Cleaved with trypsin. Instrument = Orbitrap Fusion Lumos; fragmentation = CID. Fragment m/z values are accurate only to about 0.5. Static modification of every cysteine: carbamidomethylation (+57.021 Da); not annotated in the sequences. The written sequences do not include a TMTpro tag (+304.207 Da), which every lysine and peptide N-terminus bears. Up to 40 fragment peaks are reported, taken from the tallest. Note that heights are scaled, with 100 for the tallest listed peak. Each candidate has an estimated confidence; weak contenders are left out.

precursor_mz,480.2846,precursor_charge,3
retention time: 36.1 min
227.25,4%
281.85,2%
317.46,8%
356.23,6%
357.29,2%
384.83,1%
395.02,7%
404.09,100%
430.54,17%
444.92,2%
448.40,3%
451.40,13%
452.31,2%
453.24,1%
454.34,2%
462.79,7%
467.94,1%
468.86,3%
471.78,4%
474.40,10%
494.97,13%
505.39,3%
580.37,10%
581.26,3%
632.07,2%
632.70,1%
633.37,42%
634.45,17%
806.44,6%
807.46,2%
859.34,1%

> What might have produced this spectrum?
SIQPEEK (secure)

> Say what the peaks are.
y1 +K (451.40); y2 +E (580.37); y4 +PE (806.44); y4²⁺ (404.09); b2 +SI (505.39); b3 +Q (633.37); b5²⁺ +PE (430.54); b6²⁺ +E (494.97); prec-H2O³⁺ (474.40); y1+i (452.31); y2+i (581.26); b3+i (634.45); y4+i (807.46)

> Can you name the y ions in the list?
y1, y2 and y4.

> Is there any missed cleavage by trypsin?
Count: 0.

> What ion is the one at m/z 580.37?
The peak at m/z 580.37 is the ion y2, which here means the last 2 residues (EK), charge 1+.